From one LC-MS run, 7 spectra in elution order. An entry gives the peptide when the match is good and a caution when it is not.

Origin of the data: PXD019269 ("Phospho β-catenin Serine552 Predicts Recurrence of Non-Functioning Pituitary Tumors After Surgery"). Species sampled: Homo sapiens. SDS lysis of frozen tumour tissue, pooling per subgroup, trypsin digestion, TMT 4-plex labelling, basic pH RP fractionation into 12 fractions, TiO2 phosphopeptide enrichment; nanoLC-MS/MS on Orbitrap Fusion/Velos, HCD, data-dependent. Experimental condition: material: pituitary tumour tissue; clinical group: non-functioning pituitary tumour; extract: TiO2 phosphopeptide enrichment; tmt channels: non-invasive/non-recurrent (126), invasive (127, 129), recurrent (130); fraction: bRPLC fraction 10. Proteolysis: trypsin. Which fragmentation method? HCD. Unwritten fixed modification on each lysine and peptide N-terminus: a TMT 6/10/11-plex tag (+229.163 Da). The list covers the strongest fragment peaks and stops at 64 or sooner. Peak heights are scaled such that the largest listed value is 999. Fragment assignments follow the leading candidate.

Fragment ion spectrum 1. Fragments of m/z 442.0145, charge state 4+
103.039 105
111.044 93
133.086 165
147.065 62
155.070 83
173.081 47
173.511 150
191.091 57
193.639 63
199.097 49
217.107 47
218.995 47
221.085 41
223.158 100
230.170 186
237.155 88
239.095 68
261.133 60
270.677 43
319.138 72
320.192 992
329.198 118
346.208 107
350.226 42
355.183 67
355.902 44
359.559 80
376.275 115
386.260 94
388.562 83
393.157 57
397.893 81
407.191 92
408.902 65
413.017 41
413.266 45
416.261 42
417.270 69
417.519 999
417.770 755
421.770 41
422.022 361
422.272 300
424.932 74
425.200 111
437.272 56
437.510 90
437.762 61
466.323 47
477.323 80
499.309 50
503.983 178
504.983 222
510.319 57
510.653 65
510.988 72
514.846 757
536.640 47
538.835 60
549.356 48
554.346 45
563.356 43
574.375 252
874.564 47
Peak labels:
ion	m/z
b1++	193.639
cleaved tag	230.170
b2++	237.155
b4-H3PO4++	320.192
y1+	376.275
b6+++	397.893
parent-H3PO4++++	417.519
parent-H3PO4++++ isotope	417.770
parent-H2O++++	437.510
parent-NH3++++	437.762
y4++	466.323
y2+	477.323
y5++	514.846
y6-H3PO4++	549.356
y3+	574.375
Peptide call: RSPS(+79.97)PKPTK (confidence 95%)

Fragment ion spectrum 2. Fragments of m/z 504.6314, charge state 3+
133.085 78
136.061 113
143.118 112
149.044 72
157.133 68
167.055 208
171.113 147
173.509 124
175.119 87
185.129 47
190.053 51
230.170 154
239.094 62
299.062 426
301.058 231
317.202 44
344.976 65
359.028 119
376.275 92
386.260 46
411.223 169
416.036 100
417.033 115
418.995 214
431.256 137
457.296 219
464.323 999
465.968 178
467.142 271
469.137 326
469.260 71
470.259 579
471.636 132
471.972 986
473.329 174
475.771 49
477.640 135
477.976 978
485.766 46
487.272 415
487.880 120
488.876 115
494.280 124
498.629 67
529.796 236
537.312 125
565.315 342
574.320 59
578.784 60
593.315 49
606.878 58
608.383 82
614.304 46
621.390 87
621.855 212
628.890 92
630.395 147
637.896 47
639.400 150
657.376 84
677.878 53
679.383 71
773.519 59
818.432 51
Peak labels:
ion	m/z
cleaved tag	230.170
b1+	317.202
y1+	376.275
y4++	464.323
parent-H3PO4+++	471.972
y2+	473.329
b3-H3PO4+	487.272
parent-H2O+++	498.629
Peptide call: STS(+79.97)PKPK (confidence 75%) / ST(+79.97)SPKPK (confidence 15%)
The peaks do not settle the modification site.

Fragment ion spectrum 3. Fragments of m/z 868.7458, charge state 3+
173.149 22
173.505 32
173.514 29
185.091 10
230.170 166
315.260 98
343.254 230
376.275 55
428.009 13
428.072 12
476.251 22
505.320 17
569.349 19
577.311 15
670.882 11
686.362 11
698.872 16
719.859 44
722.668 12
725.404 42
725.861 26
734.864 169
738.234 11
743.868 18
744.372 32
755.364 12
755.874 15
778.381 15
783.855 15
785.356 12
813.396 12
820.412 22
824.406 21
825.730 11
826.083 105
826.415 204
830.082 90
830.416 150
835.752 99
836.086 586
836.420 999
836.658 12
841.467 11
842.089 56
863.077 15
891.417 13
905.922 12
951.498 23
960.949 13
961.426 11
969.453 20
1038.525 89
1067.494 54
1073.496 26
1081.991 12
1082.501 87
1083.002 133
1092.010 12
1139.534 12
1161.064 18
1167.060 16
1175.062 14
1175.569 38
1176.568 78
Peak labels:
ion	m/z
internal SP	185.091
cleaved tag	230.170
a1+	315.260
b1+	343.254
y1+	376.275
y6++	476.251
y2+	505.320
b3+	569.349
b9-H3PO4++	577.311
y4+	725.404
b12-H3PO4++	734.864
y11++	755.364
b13-H3PO4++	778.381
b12++	783.855
parent-H3PO4+++	836.086
parent-H3PO4+++ isotope	836.420
b6+	841.467
parent-NH3+++	863.077
b15-H3PO4++	891.417
y6+	951.498
y16-H3PO4++	969.453
y7+	1038.525
y18-H3PO4++	1082.501
y18-H3PO4++ isotope	1083.002
Peptide call: LPEQGSSS(+79.97)RAEDSPEGYEK (confidence 45%) / LPEQGSS(+79.97)SRAEDSPEGYEK (confidence 45%) / LPEQGS(+79.97)SSRAEDSPEGYEK (confidence 5%)
The peaks do not settle the modification site.

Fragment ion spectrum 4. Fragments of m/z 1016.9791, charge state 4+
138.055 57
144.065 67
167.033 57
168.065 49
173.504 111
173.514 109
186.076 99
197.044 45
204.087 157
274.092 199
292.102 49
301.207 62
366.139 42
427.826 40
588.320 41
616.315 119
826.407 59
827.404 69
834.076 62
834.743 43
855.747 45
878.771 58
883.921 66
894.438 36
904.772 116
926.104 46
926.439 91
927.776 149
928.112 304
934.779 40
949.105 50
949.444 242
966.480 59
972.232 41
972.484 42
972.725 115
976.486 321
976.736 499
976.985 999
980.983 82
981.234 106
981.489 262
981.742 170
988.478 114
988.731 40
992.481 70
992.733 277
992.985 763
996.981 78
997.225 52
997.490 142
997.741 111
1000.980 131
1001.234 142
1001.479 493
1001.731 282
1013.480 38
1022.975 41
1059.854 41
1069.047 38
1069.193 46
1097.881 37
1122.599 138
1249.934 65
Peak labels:
ion	m/z
b1+	301.207
a4+	588.320
b4+	616.315
b24+++	926.104
b24+++ isotope	926.439
parent-H3PO4++++	992.481
parent-H3PO4++++ isotope	992.733
parent-H3PO4++++ 2nd isotope	992.985
parent-CH4SO++++	1000.980
parent-CH4SO++++ isotope	1001.234
parent-CH4SO++++ 2nd isotope	1001.479
parent-CH4SO++++ 3rd isotope	1001.731
y22-H3PO4++	1069.047
y11+	1122.599
Peptide call: AAEDM(+15.99)PEAEQDLERPPTPAGGRPDS(+79.97)PGLQAPAGQQR (confidence 50%) / AAEDM(+15.99)PEAEQDLERPPT(+79.97)PAGGRPDSPGLQAPAGQQR (confidence 10%)
The peaks do not settle the modification site.

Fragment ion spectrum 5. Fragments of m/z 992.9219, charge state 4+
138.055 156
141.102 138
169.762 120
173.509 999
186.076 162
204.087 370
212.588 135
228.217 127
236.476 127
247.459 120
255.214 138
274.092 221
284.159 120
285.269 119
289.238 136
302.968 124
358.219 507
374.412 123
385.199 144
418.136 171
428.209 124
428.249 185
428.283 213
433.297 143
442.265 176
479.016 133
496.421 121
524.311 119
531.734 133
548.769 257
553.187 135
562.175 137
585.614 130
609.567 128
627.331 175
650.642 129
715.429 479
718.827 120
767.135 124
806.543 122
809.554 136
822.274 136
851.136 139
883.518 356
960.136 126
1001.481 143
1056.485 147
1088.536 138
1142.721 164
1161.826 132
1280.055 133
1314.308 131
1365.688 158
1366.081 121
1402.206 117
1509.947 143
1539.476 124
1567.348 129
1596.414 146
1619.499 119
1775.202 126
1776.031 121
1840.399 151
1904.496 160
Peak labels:
ion	m/z
y6++	358.219
y2+	433.297
y8++	442.265
y6+	715.429
y8+	883.518
Peptide call: EAELES(+79.97)PEVM(+15.99)PEEEDEDDEDGGEEAPAPGGAGK (confidence 60%)

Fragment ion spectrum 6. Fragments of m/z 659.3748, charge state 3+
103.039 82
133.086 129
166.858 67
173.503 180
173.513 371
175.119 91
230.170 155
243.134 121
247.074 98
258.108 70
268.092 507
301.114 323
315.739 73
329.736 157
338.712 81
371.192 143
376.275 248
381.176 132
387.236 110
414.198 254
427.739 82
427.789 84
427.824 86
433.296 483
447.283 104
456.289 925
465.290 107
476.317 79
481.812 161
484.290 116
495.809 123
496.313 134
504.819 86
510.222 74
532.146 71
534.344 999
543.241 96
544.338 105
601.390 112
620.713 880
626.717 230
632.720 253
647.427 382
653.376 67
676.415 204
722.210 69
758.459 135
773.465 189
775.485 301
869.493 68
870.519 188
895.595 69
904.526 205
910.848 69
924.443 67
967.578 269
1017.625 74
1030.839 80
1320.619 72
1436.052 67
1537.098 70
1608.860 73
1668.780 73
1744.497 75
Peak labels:
ion	m/z
y1+	175.119
cleaved tag	230.170
b2++	329.736
y6++	338.712
y7++	387.236
b5-H3PO4++	456.289
y9++	484.290
b6-H3PO4++	504.819
parent-H3PO4+++	626.717
parent-H2O+++	653.376
y6+	676.415
y7+	773.465
y8+	870.519
y9+	967.578
Peptide call: KAPSS(+79.97)PPPPPPPLR (confidence 80%) / KAPS(+79.97)SPPPPPPPLR (confidence 10%)
The peaks do not settle the modification site.

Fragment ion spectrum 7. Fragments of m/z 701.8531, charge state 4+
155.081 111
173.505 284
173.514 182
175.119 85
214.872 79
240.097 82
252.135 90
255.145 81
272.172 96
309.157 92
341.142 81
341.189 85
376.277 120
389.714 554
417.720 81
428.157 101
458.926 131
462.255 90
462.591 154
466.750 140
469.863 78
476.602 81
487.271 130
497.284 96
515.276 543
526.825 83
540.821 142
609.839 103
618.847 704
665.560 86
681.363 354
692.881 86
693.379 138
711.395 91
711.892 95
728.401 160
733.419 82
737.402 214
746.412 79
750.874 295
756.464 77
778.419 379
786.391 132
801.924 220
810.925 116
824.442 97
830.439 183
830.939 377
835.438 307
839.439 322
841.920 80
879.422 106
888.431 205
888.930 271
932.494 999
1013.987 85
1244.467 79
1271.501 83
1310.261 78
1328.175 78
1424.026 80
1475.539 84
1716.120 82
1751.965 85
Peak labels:
ion	m/z
internal GP	155.081
y1+	175.119
internal GPP	252.135
y2-NH3+	255.145
y2+	272.172
internal GPPG	309.157
y7++	341.189
y8++	389.714
y10++	466.750
b3+	487.271
y5+	497.284
y11++	515.276
b8++	540.821
b10-H3PO4++	618.847
y7+	681.363
b13-H3PO4++	746.412
b12-H2O++	750.874
b5+	756.464
y8+	778.419
b13-H2O++	786.391
b14-H3PO4++	810.925
y9+	835.438
b15-H3PO4++	839.439
b15-H2O++	879.422
b15++	888.431
b15++ isotope	888.930
y10+	932.494
b18++	1013.987
Peptide call: AADRLPNLSS(+79.97)PSAEGPPGPPSGPAPR (confidence 75%) / AADRLPNLS(+79.97)SPSAEGPPGPPSGPAPR (confidence 20%)
The peaks do not settle the modification site.